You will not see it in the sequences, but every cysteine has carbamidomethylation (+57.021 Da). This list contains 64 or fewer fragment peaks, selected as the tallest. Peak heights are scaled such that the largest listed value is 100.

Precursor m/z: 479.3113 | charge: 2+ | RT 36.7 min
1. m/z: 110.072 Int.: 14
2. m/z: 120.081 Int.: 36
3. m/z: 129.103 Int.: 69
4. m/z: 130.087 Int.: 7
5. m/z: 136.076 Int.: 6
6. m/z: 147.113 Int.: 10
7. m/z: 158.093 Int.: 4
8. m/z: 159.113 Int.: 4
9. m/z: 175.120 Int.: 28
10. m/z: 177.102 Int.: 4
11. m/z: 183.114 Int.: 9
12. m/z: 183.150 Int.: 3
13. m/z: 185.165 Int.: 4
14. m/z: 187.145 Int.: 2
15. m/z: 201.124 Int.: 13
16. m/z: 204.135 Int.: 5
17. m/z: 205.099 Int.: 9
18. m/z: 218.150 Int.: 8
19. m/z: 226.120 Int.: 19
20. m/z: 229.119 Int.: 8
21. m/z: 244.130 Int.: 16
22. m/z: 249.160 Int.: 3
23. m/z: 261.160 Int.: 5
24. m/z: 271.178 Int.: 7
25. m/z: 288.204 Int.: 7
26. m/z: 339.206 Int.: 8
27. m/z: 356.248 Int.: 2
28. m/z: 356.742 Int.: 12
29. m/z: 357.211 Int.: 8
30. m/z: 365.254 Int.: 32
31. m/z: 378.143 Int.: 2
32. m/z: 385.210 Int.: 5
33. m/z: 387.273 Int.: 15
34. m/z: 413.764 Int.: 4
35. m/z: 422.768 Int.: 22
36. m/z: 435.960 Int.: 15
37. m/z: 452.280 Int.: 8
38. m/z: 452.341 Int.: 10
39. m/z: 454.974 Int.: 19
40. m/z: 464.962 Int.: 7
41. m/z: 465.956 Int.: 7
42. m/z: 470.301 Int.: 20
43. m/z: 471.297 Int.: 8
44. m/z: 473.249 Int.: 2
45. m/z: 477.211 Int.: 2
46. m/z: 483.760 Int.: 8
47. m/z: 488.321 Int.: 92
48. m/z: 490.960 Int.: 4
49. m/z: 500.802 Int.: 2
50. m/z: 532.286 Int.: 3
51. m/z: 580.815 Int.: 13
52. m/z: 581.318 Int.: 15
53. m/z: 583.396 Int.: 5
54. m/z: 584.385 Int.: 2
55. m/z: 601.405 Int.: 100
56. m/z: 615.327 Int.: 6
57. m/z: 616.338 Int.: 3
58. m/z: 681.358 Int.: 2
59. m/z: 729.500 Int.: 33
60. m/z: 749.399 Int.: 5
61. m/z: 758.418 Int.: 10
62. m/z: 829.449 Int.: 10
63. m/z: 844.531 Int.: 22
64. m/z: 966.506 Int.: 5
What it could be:
1. LDKLTVLR	very strong
Formula: C43H80N12O12
Monoisotopic mass: 956.6019 Da
Error: +6.4 ppm
Matched intensity: 55%
Bonds covered: 7 of 7
Order not fixed by the main ion series: none
Ion assignments:
y1-17: 158.093
y1: 175.120
a2: 201.124
b2: 229.119
internal-DK: 244.130
y2-17: 271.178
y2: 288.204
b3-18: 339.206
y6-18^2: 356.248
y6-17^2: 356.742
b3: 357.211
y6^2: 365.254
y3: 387.273
y7-18^2: 413.764
y7^2: 422.768
b4: 470.301
y4-17: 471.297
y4: 488.321
y5-18: 583.396
y5-17: 584.385
y5: 601.405
y6: 729.500
y7: 844.531

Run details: The sample is from Homo sapiens. Protein digestion was performed with trypsin. Acquired with HCD fragmentation.